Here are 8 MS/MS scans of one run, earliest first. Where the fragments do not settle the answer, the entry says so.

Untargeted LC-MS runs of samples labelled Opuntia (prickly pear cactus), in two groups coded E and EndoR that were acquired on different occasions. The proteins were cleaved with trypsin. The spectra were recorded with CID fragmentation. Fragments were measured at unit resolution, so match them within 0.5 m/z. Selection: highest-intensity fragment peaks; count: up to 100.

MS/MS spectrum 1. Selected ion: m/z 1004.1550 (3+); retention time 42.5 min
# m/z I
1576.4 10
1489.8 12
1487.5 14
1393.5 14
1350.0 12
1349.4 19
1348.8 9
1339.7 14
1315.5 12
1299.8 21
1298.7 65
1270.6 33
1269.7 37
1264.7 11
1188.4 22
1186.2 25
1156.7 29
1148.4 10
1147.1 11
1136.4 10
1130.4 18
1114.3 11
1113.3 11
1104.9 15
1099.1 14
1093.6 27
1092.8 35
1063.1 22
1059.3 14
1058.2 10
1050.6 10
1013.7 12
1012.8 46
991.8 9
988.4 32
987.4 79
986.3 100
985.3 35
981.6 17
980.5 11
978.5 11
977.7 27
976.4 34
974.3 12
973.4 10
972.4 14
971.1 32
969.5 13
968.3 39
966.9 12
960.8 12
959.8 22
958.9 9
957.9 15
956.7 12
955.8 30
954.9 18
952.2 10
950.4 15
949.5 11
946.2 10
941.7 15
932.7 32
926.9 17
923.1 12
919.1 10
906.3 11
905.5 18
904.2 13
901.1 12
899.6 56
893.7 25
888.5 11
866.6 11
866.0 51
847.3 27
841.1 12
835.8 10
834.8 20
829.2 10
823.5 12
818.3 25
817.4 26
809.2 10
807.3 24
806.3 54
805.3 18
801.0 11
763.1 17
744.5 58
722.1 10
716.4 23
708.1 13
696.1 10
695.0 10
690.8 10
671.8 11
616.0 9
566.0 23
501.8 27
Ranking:
#1 VDVTGPEQC[+57.0215]PEEGRLPDAGPPSPAQHLR selected as M+1 (0.90)
Molecular formula: C127H201N39O44S
Peak annotations:
  806.3 y15++
  834.8 y16++ or b15++
  866.0 y24+++
  899.6 y17++ or y25+++
  905.5 y8
  906.3 y8 M+1
  932.7 y26+++
  971.1 y27+++
  976.4 b18++
  986.3 b9
  987.4 b9 M+1
  1012.8 y19++
  1092.8 y20++
  1130.4 y11
  1156.7 y21++
  1269.7 y23++
  1348.8 y25++

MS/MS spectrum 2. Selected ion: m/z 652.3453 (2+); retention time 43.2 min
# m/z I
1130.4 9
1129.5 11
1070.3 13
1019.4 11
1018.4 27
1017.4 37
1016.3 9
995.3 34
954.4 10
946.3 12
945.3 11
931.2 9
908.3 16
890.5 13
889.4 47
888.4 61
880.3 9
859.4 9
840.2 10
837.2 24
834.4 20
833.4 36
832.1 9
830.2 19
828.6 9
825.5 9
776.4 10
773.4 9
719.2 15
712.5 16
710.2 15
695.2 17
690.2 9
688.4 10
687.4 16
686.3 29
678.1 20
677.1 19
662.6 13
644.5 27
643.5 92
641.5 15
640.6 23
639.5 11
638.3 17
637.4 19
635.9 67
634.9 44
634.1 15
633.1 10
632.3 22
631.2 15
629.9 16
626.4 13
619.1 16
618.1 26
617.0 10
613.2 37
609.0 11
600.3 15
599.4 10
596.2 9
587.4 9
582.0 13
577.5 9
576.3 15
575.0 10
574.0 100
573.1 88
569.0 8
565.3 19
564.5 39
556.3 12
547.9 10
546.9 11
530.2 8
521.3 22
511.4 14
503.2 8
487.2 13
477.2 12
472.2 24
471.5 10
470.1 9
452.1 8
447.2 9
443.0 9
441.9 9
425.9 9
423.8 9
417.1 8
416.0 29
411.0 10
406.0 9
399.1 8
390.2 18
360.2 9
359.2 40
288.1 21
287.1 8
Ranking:
#1 SAQEN[+0.9840]SITLAIR (0.30)
#2 anything else (0.70)
Peak annotations:
  287.1 b3
  288.1 y2
  359.2 y3
  360.2 y3 M+1
  399.1 b4-NH3
  416.0 b4
  417.1 b4 M+1
  472.2 y4
  573.1 y5 or y10++
  618.1 b6
  643.5 precursor-H2O++
  686.3 y6
  687.4 y6 M+1
  773.4 y7
  888.4 y8
  945.3 b9
  1016.3 b10
  1017.4 y9
  1018.4 y9 M+1
  1129.5 b11
  1130.4 b11 M+1

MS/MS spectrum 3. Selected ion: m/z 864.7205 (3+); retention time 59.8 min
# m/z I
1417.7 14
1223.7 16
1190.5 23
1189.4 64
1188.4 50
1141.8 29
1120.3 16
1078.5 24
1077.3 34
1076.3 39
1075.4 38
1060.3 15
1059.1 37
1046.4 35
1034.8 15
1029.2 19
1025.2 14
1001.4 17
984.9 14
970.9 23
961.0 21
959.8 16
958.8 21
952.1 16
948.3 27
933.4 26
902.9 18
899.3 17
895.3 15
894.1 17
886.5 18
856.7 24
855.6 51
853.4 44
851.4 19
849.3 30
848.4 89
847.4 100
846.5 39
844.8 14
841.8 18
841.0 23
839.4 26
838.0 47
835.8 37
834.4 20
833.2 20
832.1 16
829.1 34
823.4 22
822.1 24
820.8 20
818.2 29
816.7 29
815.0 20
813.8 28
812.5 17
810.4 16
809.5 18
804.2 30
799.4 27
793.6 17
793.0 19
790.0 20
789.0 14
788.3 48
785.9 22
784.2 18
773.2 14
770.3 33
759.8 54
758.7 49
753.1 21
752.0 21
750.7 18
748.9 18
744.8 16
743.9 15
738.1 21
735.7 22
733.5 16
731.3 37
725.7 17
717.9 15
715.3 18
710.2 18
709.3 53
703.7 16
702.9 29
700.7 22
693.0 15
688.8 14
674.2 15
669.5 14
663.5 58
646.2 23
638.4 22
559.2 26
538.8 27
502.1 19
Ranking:
#1 VPGYGLC[+57.0215]TNIINGGVEC[+57.0215]GGN[+0.9840]GPDDR (0.98)
Molecular formula: C106H166N32O40S2 | Precursor error: +0.6 ppm
Peak annotations:
  502.1 y4
  559.2 y5
  674.2 y6
  702.9 y14++
  709.3 b14++
  731.3 y7
  759.8 y15++
  788.3 y8
  902.9 b17++
  948.3 y9
  1046.4 b21++
  1075.4 b10
  1077.3 y10

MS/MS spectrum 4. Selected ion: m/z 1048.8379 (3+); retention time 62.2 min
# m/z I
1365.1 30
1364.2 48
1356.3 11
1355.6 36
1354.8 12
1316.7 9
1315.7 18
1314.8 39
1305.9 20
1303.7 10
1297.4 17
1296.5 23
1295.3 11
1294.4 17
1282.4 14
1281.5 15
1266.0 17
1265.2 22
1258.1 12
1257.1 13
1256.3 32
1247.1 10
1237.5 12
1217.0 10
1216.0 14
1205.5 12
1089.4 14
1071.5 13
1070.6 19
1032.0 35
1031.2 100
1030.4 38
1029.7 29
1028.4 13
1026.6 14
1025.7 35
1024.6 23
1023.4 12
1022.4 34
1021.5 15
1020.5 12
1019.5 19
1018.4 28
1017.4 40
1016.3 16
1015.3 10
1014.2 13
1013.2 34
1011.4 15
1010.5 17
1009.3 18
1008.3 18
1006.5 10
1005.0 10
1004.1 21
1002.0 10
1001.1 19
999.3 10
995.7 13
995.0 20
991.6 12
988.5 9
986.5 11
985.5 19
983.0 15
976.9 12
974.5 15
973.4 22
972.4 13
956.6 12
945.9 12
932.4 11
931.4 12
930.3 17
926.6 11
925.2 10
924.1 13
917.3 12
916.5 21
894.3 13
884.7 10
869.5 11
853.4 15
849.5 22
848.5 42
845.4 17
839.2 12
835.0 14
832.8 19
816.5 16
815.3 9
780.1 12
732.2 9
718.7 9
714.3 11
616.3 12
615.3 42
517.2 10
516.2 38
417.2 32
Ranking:
#1 VIFTYNSLDKDGTMTYGGYSDTVVVNQR selected as M+1 (0.90)
Molecular formula: C138H211N35O47S
Peak annotations:
  417.2 y3
  516.2 y4
  517.2 y4 M+1
  615.3 y5
  616.3 y5 M+1
  714.3 y6
  780.1 y14++
  815.3 y7
  845.4 y15++
  930.3 y8
  931.4 y8 M+1
  1017.4 y9
  1018.4 y9 M+1
  1237.5 y11
  1265.2 b23++
  1296.5 b11
  1297.4 b11 M+1
  1314.8 b24++
  1364.2 b25++

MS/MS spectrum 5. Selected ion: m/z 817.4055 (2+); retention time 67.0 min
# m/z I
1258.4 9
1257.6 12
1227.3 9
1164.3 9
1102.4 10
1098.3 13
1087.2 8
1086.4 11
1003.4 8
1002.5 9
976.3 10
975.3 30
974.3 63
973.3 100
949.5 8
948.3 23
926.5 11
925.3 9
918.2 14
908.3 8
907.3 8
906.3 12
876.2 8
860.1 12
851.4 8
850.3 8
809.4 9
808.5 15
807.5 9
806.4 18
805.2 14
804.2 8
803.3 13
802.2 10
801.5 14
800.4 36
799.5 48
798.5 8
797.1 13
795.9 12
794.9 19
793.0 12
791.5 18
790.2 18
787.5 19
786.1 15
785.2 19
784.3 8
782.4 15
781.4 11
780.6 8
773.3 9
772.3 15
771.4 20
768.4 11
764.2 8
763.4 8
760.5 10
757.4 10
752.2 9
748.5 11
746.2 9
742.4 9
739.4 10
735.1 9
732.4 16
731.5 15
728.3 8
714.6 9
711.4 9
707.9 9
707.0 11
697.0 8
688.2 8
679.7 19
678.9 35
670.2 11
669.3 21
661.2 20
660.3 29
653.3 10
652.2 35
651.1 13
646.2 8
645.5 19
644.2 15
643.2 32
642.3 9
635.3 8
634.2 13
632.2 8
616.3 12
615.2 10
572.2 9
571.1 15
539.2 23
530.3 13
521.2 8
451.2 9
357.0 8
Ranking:
#1 IYVGNLPWDVDDAR selected as M+1 (0.70)
#2 anything else (0.30)
Peak annotations:
  530.3 b5-NH3
  642.3 b6-H2O
  643.2 b6-NH3
  644.2 b6-NH3 M+1
  660.3 b6
  678.9 y12++
  739.4 b7-H2O
  757.4 b7
  876.2 y7
  926.5 b8-NH3
  973.3 y8
  974.3 y8 M+1
  1086.4 y9
  1087.2 y9 M+1
  1257.6 y11
  1258.4 y11 M+1

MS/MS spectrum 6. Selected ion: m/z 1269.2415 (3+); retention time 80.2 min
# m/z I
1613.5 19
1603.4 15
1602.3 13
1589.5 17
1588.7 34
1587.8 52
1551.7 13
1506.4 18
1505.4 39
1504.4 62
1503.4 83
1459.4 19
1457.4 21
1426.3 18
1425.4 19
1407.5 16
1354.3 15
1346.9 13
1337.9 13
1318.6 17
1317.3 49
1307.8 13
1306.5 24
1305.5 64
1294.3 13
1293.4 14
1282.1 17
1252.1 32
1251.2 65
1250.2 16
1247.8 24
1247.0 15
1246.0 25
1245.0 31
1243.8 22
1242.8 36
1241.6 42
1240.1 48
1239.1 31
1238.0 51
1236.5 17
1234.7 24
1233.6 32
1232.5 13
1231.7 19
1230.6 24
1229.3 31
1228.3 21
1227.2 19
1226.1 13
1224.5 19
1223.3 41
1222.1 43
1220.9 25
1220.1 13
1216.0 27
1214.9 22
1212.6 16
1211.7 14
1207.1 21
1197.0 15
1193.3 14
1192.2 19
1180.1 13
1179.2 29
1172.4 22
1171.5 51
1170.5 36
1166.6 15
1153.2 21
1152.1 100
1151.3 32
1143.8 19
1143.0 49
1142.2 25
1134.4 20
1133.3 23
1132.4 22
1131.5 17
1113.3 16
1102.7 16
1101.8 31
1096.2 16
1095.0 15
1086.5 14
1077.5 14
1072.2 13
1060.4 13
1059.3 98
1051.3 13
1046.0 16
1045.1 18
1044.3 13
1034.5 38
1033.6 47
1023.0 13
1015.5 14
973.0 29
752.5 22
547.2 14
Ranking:
#1 LEFEQSHFLSSGSPGN[+0.9840]GQWIVPITFC[+57.0215]C[+57.0215]GSYENR selected as M+1 (0.25)
#2 LEFEQSHFLSSGSPGNGQWIVPITFC[+57.0215]C[+57.0215]GSYEN[+0.9840]R selected as M+1 (0.20)
#3 anything else (0.55)
Peak annotations under the best match:
  752.5 y12++
  1015.5 y16++
  1044.3 y17++
  1101.8 y18++ or b20++
  1131.5 b9
  1151.3 b21++
  1222.1 y21++
  1293.4 y10
  1305.5 b11
  1306.5 b11 M+1
  1337.9 y24++
  1503.4 y12
  1504.4 y12 M+1

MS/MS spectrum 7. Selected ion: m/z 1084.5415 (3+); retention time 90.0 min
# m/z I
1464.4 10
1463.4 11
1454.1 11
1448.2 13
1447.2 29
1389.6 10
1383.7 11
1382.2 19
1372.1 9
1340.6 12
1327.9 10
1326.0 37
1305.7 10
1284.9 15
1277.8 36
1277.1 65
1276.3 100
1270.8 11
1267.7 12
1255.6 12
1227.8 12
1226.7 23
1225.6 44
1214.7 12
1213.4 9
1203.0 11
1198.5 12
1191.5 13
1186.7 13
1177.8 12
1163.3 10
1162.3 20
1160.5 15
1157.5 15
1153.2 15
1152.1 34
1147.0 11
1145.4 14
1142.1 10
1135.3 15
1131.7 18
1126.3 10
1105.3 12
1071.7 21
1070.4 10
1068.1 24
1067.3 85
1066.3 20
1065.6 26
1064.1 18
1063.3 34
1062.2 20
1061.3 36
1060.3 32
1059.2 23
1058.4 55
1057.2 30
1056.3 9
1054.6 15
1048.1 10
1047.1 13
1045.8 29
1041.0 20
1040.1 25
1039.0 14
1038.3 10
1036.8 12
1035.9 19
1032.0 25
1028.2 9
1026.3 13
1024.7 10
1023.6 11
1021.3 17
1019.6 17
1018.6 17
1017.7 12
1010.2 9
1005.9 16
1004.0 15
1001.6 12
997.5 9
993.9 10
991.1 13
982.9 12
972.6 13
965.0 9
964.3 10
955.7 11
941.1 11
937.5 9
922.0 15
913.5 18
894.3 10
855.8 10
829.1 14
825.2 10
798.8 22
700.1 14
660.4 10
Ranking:
#1 AMGVELVTFEQATSTADFISLHMPLTPDTK selected as M+1 (0.45)
#2 ADSDGNKVYLVYEYVPNGNLRSHLSDLGR (0.05)
#3 anything else (0.50)
Different peptides fit this precursor.
Peak annotations under the best match:
  937.5 y17++
  1023.6 y19++
  1152.1 y21++
  1225.6 y22++
  1276.3 y23++
  1326.0 y24++
  1382.2 y25++

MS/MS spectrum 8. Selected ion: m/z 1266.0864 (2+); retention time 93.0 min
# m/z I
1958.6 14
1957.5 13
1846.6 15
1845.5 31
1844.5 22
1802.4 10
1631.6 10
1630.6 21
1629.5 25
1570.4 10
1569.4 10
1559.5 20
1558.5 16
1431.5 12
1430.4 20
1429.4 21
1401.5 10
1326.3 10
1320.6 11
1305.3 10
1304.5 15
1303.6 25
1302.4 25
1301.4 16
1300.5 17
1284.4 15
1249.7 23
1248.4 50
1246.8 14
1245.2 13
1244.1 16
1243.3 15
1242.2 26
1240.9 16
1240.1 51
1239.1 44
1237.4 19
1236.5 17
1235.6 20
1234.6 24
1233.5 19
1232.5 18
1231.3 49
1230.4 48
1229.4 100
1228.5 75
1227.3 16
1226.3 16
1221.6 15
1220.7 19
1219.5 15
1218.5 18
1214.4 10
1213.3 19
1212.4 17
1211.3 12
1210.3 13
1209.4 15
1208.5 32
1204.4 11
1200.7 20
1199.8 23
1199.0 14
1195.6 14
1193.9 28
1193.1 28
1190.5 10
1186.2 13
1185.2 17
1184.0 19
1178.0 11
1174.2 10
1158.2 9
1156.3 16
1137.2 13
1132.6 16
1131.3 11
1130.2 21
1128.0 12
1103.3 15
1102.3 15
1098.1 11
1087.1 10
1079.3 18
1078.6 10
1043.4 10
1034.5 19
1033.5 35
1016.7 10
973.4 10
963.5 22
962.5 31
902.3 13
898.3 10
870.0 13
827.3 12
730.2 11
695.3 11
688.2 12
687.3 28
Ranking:
#1 QFGGFVSDYEVAEEASQLQADLAG (0.85)
#2 anything else (0.15)
Molecular formula: C111H163N27O41 | Precursor error: +3.3 ppm | Peptide ends: one end was not made by the enzyme
Peak annotations:
  687.3 y7
  688.2 y7 M+1
  902.3 y9
  973.4 y10
  1102.3 y11
  1130.2 b10
  1131.3 b10 M+1
  1212.4 b11-NH3
  1229.4 b11
  1230.4 b11 M+1
  1231.3 y12
  1232.5 y12 M+1
  1284.4 y13-H2O
  1300.5 b12
  1301.4 b12 M+1
  1302.4 y13
  1401.5 y14
  1429.4 b13
  1430.4 b13 M+1
  1558.5 b14
  1629.5 b15
  1630.6 b15 M+1